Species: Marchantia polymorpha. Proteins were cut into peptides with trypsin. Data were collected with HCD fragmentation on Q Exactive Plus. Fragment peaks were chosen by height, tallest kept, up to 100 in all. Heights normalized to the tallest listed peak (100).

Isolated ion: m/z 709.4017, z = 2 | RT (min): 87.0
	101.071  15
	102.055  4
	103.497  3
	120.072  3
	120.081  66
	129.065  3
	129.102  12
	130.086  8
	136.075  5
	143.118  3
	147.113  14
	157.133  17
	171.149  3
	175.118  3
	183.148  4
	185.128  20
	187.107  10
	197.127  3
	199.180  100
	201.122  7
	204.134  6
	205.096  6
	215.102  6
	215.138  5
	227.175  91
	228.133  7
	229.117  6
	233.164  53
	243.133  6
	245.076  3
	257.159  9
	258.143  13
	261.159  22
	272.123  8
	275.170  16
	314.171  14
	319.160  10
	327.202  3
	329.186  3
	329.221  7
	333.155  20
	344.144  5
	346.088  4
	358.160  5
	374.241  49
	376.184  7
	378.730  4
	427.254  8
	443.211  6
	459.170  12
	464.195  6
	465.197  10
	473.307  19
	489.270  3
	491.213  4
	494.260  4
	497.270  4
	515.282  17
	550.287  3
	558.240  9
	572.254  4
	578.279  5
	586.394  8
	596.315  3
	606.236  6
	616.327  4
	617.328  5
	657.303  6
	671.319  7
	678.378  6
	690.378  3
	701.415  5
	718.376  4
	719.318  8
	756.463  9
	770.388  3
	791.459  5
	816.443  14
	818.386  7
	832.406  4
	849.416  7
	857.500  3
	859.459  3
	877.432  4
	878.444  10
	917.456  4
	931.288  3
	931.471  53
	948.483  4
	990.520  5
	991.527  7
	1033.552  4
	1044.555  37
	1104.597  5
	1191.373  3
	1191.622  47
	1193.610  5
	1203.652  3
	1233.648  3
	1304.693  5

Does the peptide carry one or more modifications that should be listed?
No reportable modification.

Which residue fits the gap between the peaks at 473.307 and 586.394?
A residue mass of 113.084, that of leucine or isoleucine (L/I), matches the observed gap of 113.087.

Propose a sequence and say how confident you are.
ILFLDDDIVVQK
Chance of being right: 99%

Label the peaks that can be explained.
m/z 199.180: a2
m/z 227.175: b2
m/z 120.081: imm. F
m/z 931.471: y8
m/z 233.164: int LF-CO
m/z 374.241: b3
m/z 1191.622: y10
m/z 1044.555: b9
m/z 261.159: int LF
m/z 473.307: y4
m/z 275.170: y2
m/z 101.071: imm. Q
m/z 816.443: y7
m/z 147.113: y1
m/z 258.143: y2-NH3
m/z 129.102: y1-H2O
m/z 459.170: int LDDD
m/z 257.159: y2-H2O
m/z 427.254: int DIVV
m/z 586.394: y5
m/z 130.086: y1-NH3
m/z 201.122: int LD-CO
m/z 228.133: int VQ
m/z 376.184: int FLD
m/z 229.117: int LD
m/z 443.211: int DDIV
m/z 701.415: y6
m/z 344.144: int LDD
m/z 832.406: b7
m/z 346.088: int DDD
m/z 491.213: int FLDD
m/z 327.202: int VVQ
m/z 596.315: y10++
m/z 489.270: int LFLD
Probable second peptide in the scan: DVGLNQIALFEAK, charge 2, m/z 709.39; its peaks: b2 215.102, b3 272.123, y4 494.260, y6 678.378, y7 791.459